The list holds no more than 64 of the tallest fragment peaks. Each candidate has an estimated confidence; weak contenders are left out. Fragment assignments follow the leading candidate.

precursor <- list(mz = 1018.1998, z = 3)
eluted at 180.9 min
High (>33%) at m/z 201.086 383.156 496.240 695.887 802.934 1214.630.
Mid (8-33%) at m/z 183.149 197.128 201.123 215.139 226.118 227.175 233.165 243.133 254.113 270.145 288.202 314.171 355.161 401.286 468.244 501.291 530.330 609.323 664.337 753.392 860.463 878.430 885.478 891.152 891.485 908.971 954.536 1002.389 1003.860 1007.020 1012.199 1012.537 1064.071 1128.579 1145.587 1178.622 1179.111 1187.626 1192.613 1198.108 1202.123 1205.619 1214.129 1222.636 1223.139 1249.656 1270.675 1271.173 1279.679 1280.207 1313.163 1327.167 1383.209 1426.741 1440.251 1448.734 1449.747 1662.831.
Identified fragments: y2 288.202 | y3 401.286 | y4 530.330 | y8++ 501.291 | y11++ 695.887 | y13++ 802.934 | y15++ 908.971 | y21++ 1222.636 | b2 201.086 | b4 383.156 | b5 496.240 | b6 609.323 | b14 1448.734 | b16 1662.831 | b25++ 1383.209 | y7-NH3 885.478 | y17-NH3++ 1007.020 | y21-NH3++ 1214.129 | y22-NH3++ 1270.675 | b3-H2O 254.113 | a4 355.161 | a5 468.244 | prec-H2O+++ 1012.199 | EI-CO internal 215.139 | LI internal 227.175 | EI internal 243.133 | prec-H2O+++ isotope 1012.537 | y21-NH3++ isotope 1214.630 | y21++ isotope 1223.139 | y22-NH3++ isotope 1271.173 | b14 isotope 1449.747
Top hit: EAAE(-h2o)LIATEIGRPDVDLFEVSREELLR (45%); EAAELIAT(-h2o)EIGRPDVDLFEVSREELLR (20%); EAAELIATE(-h2o)IGRPDVDLFEVSREELLR (10%); E(-h2o)AAELIATEIGRPDVDLFEVSREELLR (5%)
The site of the modification is ambiguous.
Taxon: Chlorobaculum tepidum; Measured neutral mass: 3051.578 Da

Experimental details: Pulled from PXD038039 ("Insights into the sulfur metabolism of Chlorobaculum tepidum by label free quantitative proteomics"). The biological source of the sample is Chlorobaculum tepidum TLS. The protein sample was treated with trypsin for digestion. Fragmentation: HCD.